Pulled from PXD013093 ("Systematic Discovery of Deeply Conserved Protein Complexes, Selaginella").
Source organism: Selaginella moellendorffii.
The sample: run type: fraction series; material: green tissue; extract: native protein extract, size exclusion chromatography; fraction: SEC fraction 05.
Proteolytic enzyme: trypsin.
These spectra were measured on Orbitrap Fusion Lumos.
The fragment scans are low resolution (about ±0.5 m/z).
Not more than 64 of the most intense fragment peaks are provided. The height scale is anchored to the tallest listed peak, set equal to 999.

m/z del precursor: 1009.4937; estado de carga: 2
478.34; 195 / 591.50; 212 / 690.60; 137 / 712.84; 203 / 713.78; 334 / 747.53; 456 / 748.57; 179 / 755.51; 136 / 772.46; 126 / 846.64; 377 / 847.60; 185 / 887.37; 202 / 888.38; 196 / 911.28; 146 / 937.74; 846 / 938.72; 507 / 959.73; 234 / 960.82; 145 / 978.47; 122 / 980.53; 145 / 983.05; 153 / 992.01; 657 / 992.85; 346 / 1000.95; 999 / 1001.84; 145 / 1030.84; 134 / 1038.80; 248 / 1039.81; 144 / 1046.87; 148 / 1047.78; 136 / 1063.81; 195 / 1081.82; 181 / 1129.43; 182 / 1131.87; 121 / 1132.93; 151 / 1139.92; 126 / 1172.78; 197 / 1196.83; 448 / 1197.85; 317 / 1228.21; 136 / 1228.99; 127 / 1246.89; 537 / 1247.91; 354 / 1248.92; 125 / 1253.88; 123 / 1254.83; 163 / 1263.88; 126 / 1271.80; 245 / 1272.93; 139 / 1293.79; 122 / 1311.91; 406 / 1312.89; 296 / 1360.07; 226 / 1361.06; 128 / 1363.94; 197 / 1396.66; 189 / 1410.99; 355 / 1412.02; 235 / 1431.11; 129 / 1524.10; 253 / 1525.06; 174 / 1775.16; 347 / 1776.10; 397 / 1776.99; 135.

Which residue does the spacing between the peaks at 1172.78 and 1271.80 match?
The gap is 99.02, which matches valine (V), residue mass 99.07.

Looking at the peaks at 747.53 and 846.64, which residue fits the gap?
The step is 99.11; valine (V) has residue mass 99.07 and matches it.

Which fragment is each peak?
y6	690.60
y7 +G	747.53
y8 +V	846.64
y9 +I	959.73
y10 +A	1030.84
y11 +T	1131.87
y12 +D	1246.89
b7	772.46
b11	1172.78
b12 +V	1271.80
b17	1775.16
b7-NH3	755.51
b12-NH3	1254.83
precursor-H2O^2	1000.95
y7 13C	748.57
y8 13C	847.60
y9 13C	960.82
y12 13C	1247.91
b12 13C	1272.93
b17 13C	1776.10

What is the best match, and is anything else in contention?
TENQDAIDTAIVGM(+15.99)LADPK (prob. 99%)

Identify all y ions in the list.
y6, y7, y8, y9, y10, y11 and y12.